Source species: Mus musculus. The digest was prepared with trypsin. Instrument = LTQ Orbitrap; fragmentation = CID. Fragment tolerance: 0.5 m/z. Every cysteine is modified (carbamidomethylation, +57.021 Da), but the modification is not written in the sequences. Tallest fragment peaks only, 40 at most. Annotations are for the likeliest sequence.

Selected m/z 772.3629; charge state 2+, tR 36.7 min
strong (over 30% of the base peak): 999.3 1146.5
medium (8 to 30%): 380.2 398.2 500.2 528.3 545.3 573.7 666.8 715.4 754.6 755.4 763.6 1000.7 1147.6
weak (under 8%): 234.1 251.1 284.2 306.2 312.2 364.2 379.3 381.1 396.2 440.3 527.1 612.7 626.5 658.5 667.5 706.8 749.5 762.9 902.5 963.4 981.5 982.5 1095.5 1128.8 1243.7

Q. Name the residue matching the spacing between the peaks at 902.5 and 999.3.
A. Peak-to-peak difference 96.8; matches proline (P), residue mass 97.1.

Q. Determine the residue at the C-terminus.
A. Arginine, i.e. R.

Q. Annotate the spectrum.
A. 312.2 [y2]; 440.3 [y3]; 902.5 [y6]; 999.3 [y7]; 500.2 [y7^2]; 1146.5 [y8]; 573.7 [y8^2]; 666.8 [y9^2]; 715.4 [y10^2]; 398.2 [b3]; 545.3 [b4]; 981.5 [y7-H2O]; 380.2 [b3-H2O]; 527.1 [b4-H2O]; 528.3 [b4-NH3]; 763.6 [p-H2O^2]; 1147.6 [y8 iso1]

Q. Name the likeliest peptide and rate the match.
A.
- NPWFPEFWQHR, 0.99

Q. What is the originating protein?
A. Metabotropic glutamate receptor 1 (Grm1, P97772), residues 365 to 375.